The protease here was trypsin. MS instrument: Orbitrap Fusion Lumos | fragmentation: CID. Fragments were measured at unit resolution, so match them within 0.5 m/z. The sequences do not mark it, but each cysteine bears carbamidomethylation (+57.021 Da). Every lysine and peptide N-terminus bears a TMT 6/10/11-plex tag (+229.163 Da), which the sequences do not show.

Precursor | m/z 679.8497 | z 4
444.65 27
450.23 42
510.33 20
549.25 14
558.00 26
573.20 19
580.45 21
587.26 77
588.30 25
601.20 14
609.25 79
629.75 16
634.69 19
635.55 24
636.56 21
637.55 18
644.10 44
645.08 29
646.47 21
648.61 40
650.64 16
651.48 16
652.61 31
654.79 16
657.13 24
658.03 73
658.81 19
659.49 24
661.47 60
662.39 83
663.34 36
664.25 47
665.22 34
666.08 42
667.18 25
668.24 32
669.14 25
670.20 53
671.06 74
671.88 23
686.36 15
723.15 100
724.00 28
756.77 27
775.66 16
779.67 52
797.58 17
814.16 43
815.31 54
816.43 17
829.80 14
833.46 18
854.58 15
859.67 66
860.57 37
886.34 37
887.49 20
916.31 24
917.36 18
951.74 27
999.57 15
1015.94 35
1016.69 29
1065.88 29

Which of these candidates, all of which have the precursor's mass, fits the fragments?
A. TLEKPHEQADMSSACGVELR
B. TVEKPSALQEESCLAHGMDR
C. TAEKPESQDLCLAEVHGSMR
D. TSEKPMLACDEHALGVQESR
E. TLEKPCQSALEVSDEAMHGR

Final answer: C, TAEKPESQDLCLAEVHGSMR. Totals of matched b and y ions: 6 for A, 6 for B, 21 for C, 6 for D and 6 for E.

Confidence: almost certain, 99%
Fragment ions:
y4: 450.23
b6++: 558.00
y10++: 580.45
y5: 587.26
y5 isotope: 588.30
y6: 686.36
b9++: 723.15
b10++: 779.67
y7: 815.31
y7 isotope: 816.43
b11++: 859.67
y8: 886.34
y8 isotope: 887.49
b12++: 916.31
b13++: 951.74
y9: 999.57
b14++: 1015.94
b15++: 1065.88